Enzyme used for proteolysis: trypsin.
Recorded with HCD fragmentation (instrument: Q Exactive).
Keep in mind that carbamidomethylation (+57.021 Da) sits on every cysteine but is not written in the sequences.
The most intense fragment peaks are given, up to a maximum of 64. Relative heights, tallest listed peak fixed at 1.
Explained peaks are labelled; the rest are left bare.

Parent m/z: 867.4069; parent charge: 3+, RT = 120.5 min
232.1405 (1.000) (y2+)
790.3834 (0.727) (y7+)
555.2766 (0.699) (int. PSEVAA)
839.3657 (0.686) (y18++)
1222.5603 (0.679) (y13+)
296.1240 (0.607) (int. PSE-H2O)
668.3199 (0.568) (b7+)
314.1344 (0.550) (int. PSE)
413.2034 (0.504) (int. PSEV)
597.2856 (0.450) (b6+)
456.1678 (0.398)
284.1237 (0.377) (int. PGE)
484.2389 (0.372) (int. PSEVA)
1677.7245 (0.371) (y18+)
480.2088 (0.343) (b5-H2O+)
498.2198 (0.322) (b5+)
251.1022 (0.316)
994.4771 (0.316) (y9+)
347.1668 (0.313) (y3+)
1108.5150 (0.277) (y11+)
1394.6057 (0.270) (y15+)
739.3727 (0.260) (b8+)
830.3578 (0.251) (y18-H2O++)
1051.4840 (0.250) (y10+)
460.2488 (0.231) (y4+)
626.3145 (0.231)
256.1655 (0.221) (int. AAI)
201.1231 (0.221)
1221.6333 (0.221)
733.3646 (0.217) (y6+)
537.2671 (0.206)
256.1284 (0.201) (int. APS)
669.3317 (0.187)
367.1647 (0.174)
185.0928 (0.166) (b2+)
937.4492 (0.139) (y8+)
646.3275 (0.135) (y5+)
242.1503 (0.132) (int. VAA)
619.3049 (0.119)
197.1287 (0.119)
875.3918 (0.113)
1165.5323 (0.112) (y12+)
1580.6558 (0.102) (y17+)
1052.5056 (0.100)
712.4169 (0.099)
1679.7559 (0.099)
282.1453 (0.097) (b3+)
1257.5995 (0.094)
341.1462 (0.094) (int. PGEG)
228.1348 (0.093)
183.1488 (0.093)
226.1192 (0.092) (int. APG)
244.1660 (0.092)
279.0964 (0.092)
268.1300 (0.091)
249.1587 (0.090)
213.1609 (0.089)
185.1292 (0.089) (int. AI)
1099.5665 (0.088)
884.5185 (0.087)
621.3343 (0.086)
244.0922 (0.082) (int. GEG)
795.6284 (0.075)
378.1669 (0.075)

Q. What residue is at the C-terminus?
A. R, that is, arginine.

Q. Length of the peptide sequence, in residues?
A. It has 28 residues.

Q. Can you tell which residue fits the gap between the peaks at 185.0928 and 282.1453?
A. Gap 97.0525: proline (P), residue mass 97.0528.

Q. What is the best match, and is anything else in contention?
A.
- [Acetyl]-AAPSEVAAIAPGEGDGGGGGFGSWLDGR 99%

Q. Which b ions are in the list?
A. b2, b3, b5, b6, b7 and b8.